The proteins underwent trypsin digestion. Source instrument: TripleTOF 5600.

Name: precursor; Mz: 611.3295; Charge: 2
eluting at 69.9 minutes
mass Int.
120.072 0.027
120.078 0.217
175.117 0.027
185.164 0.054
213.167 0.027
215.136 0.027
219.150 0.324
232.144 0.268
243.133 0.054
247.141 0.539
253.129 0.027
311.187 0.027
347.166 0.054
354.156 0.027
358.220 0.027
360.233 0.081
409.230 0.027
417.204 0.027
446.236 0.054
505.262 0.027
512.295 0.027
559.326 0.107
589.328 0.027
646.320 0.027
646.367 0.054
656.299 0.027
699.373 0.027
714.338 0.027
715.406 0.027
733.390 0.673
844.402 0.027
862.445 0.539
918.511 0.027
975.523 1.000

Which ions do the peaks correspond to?
imm. F: 120.08
y1: 175.12
a2: 219.15
y2: 232.14
b2: 247.14
y3: 347.17
b3: 360.23
int LESS: 417.20
y4: 446.24
y5: 559.33
y6: 646.37
y7: 733.39
y8-H2O: 844.40
y8: 862.45
y9: 975.52

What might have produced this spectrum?
* FVLESSLVDGR (prob. 0.99)

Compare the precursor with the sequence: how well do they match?
Calculated m/z: 611.3273; error: +3.6 ppm.

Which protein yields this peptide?
Polyprotein of EF-Ts, chloroplastic (PETs, A8J637), residues 314 to 324; it is shared, with other genes numbering 2.

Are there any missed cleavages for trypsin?
Missed cleavages: none.